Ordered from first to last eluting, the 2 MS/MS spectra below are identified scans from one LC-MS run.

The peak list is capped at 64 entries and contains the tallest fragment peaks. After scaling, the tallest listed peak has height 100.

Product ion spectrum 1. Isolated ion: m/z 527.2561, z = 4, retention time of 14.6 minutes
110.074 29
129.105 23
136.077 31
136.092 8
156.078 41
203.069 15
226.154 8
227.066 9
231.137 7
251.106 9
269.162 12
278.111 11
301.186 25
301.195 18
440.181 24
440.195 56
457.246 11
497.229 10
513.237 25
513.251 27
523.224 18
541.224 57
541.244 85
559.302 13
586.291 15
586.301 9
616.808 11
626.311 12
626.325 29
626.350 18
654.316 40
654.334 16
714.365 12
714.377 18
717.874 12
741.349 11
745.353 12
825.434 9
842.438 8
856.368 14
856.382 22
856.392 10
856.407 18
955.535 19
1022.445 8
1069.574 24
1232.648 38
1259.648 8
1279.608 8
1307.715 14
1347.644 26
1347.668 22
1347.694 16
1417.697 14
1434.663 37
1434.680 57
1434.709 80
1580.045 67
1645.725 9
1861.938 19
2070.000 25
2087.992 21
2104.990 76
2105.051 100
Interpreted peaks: {"y1 +H": 156.078, "y2 +L": 269.162, "y4 +ST": 457.246, "y5 +E": 586.291, "y6 +K": 714.377, "y7 +Q": 842.438, "y8 +I": 955.535, "y9 +N": 1069.574, "y10 +Y": 1232.648, "y10^2+": 616.808, "y11 +D": 1347.644, "y12 +S": 1434.680, "y12^2+": 717.874, "y16": 1861.938, "y7-NH3": 825.434, "y12-NH3": 1417.697, "b2-H2O": 227.066, "b4-H2O": 440.195, "b5-H2O": 541.244, "b6-H2O": 654.316, "b7-H2O": 741.349, "b8-H2O": 856.382, "imm. H": 110.074, "imm. Y": 136.077}
Top candidate: EDGRTLSDYNIQKESTLH (0.99)
Modifications: none

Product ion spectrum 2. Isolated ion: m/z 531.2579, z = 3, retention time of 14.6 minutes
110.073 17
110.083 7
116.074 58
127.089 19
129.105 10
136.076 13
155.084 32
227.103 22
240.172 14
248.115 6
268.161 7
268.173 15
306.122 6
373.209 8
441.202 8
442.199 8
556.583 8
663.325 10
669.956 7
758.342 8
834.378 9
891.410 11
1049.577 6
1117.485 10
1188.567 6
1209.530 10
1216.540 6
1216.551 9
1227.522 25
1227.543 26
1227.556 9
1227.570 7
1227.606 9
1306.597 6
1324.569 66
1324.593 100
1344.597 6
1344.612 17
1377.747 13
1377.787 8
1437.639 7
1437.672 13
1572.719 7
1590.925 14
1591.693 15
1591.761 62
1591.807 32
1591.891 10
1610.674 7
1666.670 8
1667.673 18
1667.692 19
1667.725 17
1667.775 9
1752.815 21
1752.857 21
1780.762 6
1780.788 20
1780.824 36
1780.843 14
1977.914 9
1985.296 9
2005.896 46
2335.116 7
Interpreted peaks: {"y6": 758.342, "y10": 1227.543, "y11 +P": 1324.593, "y11^3+": 442.199, "y12 +L": 1437.672, "b2 +GP": 155.084, "b3 +L": 268.161, "y10-H2O": 1209.530, "y11-H2O": 1306.597, "a2": 127.089, "a3": 240.172, "prec": 1591.761, "imm. H": 110.073}
Top candidate: GPLPPGWEERTHTD (0.90)
Modifications: none
Organism: Homo sapiens

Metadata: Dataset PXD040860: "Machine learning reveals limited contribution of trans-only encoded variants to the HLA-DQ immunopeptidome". Derived from Homo sapiens. Recorded for this sample: run type: fraction series; strain: IHW09100; material: HLA-homozygous B lymphoblastoid cells; medium: RPMI with 15% fetal bovine serum and sodium pyruvate; extract: HLA-DQ-bound peptides (SPVL3 antibody affinity eluate); fraction: RP-HPLC fraction 19. No digest: the peptides were measured without adding a protease. Spectrometer: TripleTOF 5600.